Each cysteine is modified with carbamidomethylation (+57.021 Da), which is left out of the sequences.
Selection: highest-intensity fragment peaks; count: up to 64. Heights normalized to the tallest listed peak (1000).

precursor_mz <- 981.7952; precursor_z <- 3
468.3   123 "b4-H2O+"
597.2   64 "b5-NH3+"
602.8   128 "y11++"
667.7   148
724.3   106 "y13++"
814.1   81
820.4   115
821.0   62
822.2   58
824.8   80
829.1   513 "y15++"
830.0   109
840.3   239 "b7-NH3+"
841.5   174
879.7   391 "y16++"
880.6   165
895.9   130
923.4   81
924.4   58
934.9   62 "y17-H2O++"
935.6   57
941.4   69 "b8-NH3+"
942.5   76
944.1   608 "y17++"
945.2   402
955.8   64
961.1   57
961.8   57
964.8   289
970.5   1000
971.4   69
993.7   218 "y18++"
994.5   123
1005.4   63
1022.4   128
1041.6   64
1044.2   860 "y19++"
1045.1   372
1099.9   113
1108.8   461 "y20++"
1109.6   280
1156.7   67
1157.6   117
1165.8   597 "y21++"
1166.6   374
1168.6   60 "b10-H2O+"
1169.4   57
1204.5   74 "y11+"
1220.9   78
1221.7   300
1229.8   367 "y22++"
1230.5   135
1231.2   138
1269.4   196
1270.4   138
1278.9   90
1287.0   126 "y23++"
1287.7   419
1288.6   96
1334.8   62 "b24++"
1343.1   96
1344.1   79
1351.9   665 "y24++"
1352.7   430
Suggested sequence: QIEDQNETVETPLLEANEEKNEGGEK - high
Modified residues: none; Elemental formula: C121H195N33O52; Calculated monoisotopic mass: 2942.3629 Da; Precursor error: +0.3 ppm; Cleavages seen: 13 of 25; Observed mass: 2942.364 Da; Residues the ladder does not order: Q1-I2, P12-L13, L14-E15, A16-G24, E25-K26

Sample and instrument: Sample organism: Magallana gigas. The study asks how hypoxia-reoxygenation stress changes mitochondrial function and the mitochondrial proteome and phosphoproteome of the hypoxia-tolerant Pacific oyster. Gill mitochondria from oysters exposed to normoxia (control), 24 h hypoxia, or hypoxia followed by 1 h reoxygenation were analysed. Total mitochondrial proteome (n=3 per condition) and phosphoprotein-enriched fractions (n=5 per condition) were measured. Experimental condition: material: gill mitochondria; extract: phosphoprotein-enriched mitochondrial proteins. Digestion: trypsin. Fragmentation method: CID. Fragment tolerance: 0.5 m/z.